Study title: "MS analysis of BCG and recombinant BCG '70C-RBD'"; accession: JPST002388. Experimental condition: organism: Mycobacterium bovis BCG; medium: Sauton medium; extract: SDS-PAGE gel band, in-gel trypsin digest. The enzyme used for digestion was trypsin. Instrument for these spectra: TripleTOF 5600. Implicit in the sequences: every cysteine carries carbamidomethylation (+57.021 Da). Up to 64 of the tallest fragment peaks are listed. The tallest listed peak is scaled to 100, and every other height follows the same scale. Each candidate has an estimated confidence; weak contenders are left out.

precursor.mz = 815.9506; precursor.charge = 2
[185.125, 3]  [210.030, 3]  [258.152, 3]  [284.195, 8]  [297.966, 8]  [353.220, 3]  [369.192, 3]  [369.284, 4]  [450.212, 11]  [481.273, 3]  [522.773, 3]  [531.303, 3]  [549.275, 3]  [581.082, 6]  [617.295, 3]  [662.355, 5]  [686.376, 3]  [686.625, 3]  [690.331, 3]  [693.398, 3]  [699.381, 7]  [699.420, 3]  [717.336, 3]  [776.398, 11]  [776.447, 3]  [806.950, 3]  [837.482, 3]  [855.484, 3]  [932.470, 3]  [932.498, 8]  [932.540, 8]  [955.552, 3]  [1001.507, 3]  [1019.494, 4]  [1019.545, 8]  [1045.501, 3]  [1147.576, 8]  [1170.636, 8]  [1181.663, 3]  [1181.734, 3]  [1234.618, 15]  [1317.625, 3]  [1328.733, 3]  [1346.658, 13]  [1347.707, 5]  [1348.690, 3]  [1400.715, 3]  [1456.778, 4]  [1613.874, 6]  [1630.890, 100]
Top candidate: IAVLSQSGVNLVM(ox)QR
Chance of being right: 0.99
Lower-ranked matches: -
Chemical formula: C69H123N21O22S
Calculated mass: 1629.8872 Da
Precursor mass error: -0.4 ppm
Intensity explained: 61%
Bonds covered: 12 of 14
Order not shown by the fragments: I1-A2, G8-V9
Peak annotations: {"y3": 450.212, "y4": 549.275, "y5": 662.355, "y6": 776.398, "y8": 932.498, "y9": 1019.545, "y10": 1147.576, "y11": 1234.618, "y12": 1347.707, "b2": 185.125, "b3": 284.195, "b9": 855.484, "b13": 1328.733, "b14": 1456.778, "y9-H2O": 1001.507, "b9-H2O": 837.482, "parent-H2O²⁺": 806.950, "parent": 1630.890}